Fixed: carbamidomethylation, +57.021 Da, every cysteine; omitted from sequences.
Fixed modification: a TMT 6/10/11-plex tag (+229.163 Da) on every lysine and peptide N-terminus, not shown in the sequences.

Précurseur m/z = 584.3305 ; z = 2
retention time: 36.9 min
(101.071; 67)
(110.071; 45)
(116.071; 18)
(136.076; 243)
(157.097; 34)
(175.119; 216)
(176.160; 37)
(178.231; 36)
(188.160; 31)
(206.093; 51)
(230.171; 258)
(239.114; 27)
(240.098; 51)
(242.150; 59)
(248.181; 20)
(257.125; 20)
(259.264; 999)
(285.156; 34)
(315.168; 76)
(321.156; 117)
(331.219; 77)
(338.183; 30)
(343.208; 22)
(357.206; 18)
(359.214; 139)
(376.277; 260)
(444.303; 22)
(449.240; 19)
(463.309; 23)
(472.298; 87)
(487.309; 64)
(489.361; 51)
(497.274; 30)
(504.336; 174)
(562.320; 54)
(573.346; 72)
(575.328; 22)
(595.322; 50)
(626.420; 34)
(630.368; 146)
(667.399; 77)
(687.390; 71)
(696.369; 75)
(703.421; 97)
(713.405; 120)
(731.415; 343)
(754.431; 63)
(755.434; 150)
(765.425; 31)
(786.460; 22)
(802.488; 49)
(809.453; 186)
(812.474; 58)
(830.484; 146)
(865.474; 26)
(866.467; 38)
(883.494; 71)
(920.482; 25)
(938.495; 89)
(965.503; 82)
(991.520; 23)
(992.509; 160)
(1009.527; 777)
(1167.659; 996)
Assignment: ELTGTVYR 99%
Mods: only the fixed ones
Formula: C49[13C]4H87N12[15N]O16
Mass error: -2.9 ppm
Cleavages seen: 7 of 7
Protein's organism: Bacillus subtilis
Precursor neutral mass: 1166.646 Da
Peak annotations: 136.076 = imm(Y); 175.119 = y1; 230.171 = tag ion; 321.156 = y2-NH3; 331.219 = a1; 338.183 = y2; 359.214 = b1; 444.303 = a2; 472.298 = b2; 573.346 = b3; 575.328 = p-H2O 2+; 595.322 = y5; 630.368 = b4; 696.369 = y6; 703.421 = a5; 713.405 = b5-H2O; 731.415 = b5; 802.488 = a6; 809.453 = y7; 812.474 = b6-H2O; 830.484 = b6; 1167.659 = p

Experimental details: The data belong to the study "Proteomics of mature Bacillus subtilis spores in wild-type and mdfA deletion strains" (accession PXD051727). The sample comes from Bacillus subtilis PY79. Conditions of this sample: strain: PY79; material: mature spores; extract: high pH reversed-phase peptide fraction; fraction: 2. The digesting enzyme was trypsin. Instrument = Orbitrap Fusion.